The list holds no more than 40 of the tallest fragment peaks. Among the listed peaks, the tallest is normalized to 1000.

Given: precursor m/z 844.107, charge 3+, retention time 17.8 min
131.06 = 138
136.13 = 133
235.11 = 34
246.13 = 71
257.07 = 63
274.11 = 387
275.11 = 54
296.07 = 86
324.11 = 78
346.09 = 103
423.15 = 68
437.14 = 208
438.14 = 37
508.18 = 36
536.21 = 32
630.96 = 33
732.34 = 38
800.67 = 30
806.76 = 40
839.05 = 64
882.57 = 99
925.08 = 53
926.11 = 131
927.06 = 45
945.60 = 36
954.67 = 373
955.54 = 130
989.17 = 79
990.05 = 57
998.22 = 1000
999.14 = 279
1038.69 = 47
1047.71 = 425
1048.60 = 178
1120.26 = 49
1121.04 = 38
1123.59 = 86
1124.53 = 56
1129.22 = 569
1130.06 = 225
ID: IC[Carbamidomethyl]YVSGSSTLTTHPRPINQSALK 0.99
Backbone bonds with an ion: 9 of 22 | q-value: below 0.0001 | Protein: Integrator complex subunit 9 (IntS9, Q95TS5) | Position in protein: 233-255 | Order not fixed by the main ion series: I1-C2, T9-H13, P14-A21, L22-K23
Peaks accounted for: y2²⁺ 131.06, Y immonium 136.13, a2 246.13, b2 274.11, b3 437.14, b3 M+1 438.14, a4 508.18, b4 536.21, y15²⁺ 839.05, y16²⁺ 882.57, y17²⁺ 926.11, y18-H2O²⁺ 945.60, y18²⁺ 954.67, y19-H2O²⁺ 989.17, y19²⁺ 998.22, y20-H2O²⁺ 1038.69, y20²⁺ 1047.71, y21-H2O²⁺ 1120.26, y10 1123.59, y10 M+1 1124.53, y21²⁺ 1129.22

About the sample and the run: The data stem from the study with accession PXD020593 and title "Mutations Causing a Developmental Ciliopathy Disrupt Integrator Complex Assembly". Species in the dataset: Drosophila melanogaster and Homo sapiens. Experimental condition: strain: S2. Proteins were proteolysed with trypsin. Measured on Orbitrap Fusion. The fragment scans are low resolution (about ±0.5 m/z).